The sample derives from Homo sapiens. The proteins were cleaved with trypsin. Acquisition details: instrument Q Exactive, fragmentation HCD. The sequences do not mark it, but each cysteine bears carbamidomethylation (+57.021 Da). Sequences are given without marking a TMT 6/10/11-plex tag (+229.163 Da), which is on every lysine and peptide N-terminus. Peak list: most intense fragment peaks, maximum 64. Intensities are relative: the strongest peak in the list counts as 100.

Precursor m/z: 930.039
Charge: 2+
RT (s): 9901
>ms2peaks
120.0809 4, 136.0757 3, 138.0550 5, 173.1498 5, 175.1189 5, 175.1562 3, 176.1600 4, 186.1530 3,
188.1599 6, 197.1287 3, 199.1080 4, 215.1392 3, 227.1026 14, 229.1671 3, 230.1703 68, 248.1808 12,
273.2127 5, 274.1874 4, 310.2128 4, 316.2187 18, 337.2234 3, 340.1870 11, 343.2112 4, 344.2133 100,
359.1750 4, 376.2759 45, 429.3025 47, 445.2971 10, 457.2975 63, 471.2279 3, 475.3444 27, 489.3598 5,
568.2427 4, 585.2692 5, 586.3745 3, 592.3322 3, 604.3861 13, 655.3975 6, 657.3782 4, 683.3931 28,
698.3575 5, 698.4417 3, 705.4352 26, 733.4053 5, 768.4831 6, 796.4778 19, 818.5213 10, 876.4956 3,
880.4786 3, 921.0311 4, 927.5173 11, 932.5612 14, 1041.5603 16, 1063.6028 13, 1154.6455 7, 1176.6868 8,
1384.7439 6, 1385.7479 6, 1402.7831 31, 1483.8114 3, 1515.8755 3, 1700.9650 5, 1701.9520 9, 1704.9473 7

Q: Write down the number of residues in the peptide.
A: 12 amino acid residues.

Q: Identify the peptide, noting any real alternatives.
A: NLPEIMNITEVK
Conf.: near certain, 99%

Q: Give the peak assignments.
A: {"344.2133": "b1", "230.1703": "tag ion", "457.2975": "b2", "429.3025": "a2", "376.2759": "y1", "1402.7831": "y10", "683.3931": "b4", "475.3444": "y2", "705.4352": "y4", "796.4778": "b5", "316.2187": "a1", "1041.5603": "b7", "932.5612": "y6", "227.1026": "int PE", "604.3861": "y3", "1063.6028": "y7", "927.5173": "b6", "340.1870": "int LPE", "818.5213": "y5", "1176.6868": "y8", "1154.6455": "b8", "1385.7479": "y10-NH3", "768.4831": "a5", "1384.7439": "b10", "655.3975": "a4", "698.3575": "int PEIMNI", "585.2692": "int PEIMN", "359.1750": "int IMN", "199.1080": "int PE-CO", "921.0311": "precursor-H2O 2+", "215.1392": "int IT", "1515.8755": "y11", "471.2279": "int PEIM", "197.1287": "int IT-H2O", "586.3745": "y3-H2O", "1483.8114": "b11"}

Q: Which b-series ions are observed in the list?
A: b1, b2, b4, b5, b6, b7, b8, b10 and b11.

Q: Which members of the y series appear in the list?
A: y1, y2, y3, y4, y5, y6, y7, y8, y10 and y11.

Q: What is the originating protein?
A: EKC/KEOPS complex subunit TPRKB (TPRKB, Q9Y3C4), residues 135 to 146.